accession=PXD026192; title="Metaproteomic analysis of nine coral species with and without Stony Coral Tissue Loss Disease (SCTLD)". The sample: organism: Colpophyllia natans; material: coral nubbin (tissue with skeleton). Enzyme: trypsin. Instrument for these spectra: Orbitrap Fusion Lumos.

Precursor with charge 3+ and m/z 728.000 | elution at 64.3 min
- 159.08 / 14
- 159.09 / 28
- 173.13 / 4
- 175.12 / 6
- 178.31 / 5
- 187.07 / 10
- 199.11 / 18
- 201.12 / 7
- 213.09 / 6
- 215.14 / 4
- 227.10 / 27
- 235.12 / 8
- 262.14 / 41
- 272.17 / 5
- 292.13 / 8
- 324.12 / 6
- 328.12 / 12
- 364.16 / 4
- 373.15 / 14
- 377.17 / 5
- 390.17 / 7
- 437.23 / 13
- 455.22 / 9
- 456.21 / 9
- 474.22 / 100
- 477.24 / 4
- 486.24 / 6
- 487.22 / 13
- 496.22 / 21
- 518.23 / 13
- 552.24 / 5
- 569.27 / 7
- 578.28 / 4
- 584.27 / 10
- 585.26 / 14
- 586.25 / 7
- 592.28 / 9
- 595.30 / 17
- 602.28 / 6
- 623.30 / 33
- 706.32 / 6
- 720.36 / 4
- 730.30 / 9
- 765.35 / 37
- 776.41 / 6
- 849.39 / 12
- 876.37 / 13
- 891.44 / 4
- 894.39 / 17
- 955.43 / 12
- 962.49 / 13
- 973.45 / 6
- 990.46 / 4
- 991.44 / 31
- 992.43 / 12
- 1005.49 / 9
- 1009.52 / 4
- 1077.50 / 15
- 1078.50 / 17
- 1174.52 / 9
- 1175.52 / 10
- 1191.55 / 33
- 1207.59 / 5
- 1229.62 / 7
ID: GEWIHPEIDNPEYQPDDK, near certain, 99%
PTMs: none | Matched intensity: 78% | Backbone bonds with an ion: 14 of 17 | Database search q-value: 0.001 | Neutral mass: 2180.978 Da
Explained peaks:
* 159.08 = a2
* 159.09 = immonium W
* 187.07 = b2
* 199.11 = internal PE-28
* 213.09 = internal PD
* 227.10 = internal PE
* 235.12 = internal HP
* 262.14 = y2
* 292.13 = internal YQ
* 328.12 = internal PDD
* 364.16 = internal HPE
* 373.15 = b3
* 377.17 = y3
* 390.17 = internal PEY
* 437.23 = internal WIH
* 455.22 = internal PEID
* 456.21 = y4-18
* 474.22 = y4
* 486.24 = b4
* 487.22 = y8-18(2+)
* 496.22 = y8(2+)
* 518.23 = internal PEYQ
* 584.27 = y5-18
* 585.26 = y5-17
* 595.30 = a5
* 602.28 = y5
* 623.30 = b5
* 720.36 = b6
* 765.35 = y6
* 849.39 = b7
* 876.37 = y7-18
* 894.39 = y7
* 991.44 = y8
* 1077.50 = b9
* 1078.50 = b9 M+1
* 1174.52 = b10-17
* 1191.55 = b10